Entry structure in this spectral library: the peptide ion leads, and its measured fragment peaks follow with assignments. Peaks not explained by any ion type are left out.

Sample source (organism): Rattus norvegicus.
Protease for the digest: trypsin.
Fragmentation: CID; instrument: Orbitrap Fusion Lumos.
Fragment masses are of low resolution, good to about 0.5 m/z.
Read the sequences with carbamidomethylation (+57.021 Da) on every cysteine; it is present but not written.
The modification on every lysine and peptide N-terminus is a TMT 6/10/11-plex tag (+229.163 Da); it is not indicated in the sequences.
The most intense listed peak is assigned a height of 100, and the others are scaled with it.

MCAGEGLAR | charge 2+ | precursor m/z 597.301
361.18 14 b1
416.25 77 y4
417.11 29 y4 13C
588.78 100 prec-H2O++
760.24 11 b5-H2O
778.36 46 b5
817.45 25 b6-H2O
818.45 15 b6-H2O 13C
833.46 14 y8
948.35 15 b7
1019.50 20 b8
Estimated confidence: very strong

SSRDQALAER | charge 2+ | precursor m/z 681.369
559.37 2 y5
560.34 5 b3
594.23 11 b9++
657.37 6 b4-H2O
669.35 7 y6-H2O
672.66 100 prec-H2O++
675.24 18 b4
687.32 9 y6
802.37 9 y7
1058.58 2 b8
1159.56 3 a9
1187.64 19 b9
1188.45 3 b9 13C
Estimated confidence: very strong